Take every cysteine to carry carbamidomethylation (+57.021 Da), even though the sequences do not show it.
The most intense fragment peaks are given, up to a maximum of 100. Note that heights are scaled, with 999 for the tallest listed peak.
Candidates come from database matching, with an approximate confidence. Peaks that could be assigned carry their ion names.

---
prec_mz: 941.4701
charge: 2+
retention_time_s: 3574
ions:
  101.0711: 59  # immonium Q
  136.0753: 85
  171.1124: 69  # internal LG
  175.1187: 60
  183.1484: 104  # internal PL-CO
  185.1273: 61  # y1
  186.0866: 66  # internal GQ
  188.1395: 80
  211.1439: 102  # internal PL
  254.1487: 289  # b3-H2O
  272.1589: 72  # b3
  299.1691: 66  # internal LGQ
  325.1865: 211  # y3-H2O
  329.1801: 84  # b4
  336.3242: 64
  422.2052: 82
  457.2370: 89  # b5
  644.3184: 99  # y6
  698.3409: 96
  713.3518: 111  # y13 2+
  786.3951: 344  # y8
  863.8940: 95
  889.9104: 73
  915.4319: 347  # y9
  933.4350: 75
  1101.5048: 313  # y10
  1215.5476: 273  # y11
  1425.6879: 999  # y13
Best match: GTLGQPLNWEAATEAASR(+10) (98%)
Modifications: a heavy SILAC label on R18; Molecular formula: C74[13C]6H126N20[15N]4O28; Calculated mass: 1880.9256 Da; Mass error: +0.0 ppm; Cleavages seen: 9 of 17; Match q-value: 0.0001; Source protein: NAD-dependent protein deacetylase sirtuin-7 (SIRT7, Q9NRC8); Location: 243-260; Observed mass: 1880.926 Da; Order not shown by the fragments: G1-L3, P6-L7, T13-S17

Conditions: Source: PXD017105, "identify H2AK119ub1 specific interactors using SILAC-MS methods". The biological source of the sample is Homo sapiens. Conditions of this sample: strain: HEK293T; material: nuclear extract pull-down; extract: mononucleosome pull-down, in-gel digest; bait: H2AK119ub1 mononucleosome and unmodified H2A mononucleosome mixed. Cleavage enzyme: trypsin. Acquired on Q Exactive with HCD.